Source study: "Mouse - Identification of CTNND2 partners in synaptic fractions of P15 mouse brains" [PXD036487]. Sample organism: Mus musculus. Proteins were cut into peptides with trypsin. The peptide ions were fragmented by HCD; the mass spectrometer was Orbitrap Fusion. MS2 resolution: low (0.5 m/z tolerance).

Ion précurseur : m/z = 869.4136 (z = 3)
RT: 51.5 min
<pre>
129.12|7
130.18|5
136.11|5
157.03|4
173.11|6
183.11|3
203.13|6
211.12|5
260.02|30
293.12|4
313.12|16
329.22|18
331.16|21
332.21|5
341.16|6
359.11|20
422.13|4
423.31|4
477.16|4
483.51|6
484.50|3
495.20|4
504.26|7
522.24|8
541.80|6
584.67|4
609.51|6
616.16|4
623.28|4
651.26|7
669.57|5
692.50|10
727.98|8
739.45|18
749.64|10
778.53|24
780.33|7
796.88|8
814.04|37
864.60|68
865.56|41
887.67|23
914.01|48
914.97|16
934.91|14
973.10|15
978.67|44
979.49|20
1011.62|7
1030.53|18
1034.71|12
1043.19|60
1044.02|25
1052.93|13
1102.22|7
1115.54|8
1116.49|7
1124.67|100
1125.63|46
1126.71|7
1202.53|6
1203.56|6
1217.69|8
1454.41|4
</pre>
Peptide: SDGVYEEVTATASQTTPKEAPDGPR, almost certain
PTMs: none; Formula: C109H172N30O44; Theoretical neutral mass: 2605.2144 Da; Precursor error: +1.8 ppm; Intensity explained: 57%; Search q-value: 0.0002; Residues the ladder does not order: S1-D2, S13-Q14, T15-D22, G23-R25
Interpreted peaks:
* 329.22 = y3
* 584.67 = y11++
* 692.50 = y13++
* 727.98 = y14++
* 778.53 = y15++
* 814.04 = y16++
* 864.60 = y17++
* 914.01 = y18++
* 978.67 = y19++
* 1043.19 = y20++
* 1124.67 = y21++
* 1202.53 = y23++
* 203.13 = b2
* 260.02 = b3
* 359.11 = b4
* 522.24 = b5
* 651.26 = b6
* 780.33 = b7
* 157.03 = y1-H2O
* 1115.54 = y21-H2O++
* 341.16 = b4-H2O
* 504.26 = b5-H2O
* 331.16 = a4
* 623.28 = a6
* 136.11 = imm(Y)